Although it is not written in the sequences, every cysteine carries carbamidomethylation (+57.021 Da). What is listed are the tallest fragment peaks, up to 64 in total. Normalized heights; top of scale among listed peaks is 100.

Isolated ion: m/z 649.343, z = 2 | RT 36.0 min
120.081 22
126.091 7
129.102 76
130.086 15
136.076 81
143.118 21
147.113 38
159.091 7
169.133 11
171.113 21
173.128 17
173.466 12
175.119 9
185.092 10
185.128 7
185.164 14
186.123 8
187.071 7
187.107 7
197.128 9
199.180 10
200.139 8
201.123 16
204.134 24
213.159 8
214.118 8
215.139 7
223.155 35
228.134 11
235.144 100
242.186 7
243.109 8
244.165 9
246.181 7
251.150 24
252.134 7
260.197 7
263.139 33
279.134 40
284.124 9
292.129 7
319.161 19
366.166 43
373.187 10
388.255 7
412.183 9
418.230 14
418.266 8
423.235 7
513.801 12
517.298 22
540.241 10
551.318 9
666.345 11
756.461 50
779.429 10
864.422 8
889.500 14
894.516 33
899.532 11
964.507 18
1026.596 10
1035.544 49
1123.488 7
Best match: YVAGQIDYQLK (secure, 99%)
Modified residues: none | Matched intensity: 41% | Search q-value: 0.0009 | Neutral mass: 1296.671 Da | Residues whose order the peaks leave open: Y1-V2, G4-Q5
What each peak is:
147.113: y1
260.197: y2
388.255: y3
551.318: y4
666.345: y5
779.429: y6
964.507: y8
1035.544: y9
263.139: b2
129.102: y1-H2O
130.086: y1-NH3
242.186: y2-H2O
373.187: b4-H2O
235.144: a2
228.134: internal VAG
136.076: immonium Y

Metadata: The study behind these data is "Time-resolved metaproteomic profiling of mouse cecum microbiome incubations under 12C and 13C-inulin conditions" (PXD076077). Mouse cecal microbial communities were incubated anaerobically in diluted medium with inulin, either unlabeled or uniformly 13C-labeled, to trace substrate assimilation into proteins by proteomic stable isotope probing. Samples were taken over a 24-hour time course (0–24 h) with biological replicates and analysed by label-free metaproteomics. Digested with trypsin. Instrument used: Orbitrap Fusion. Fragmentation used: HCD.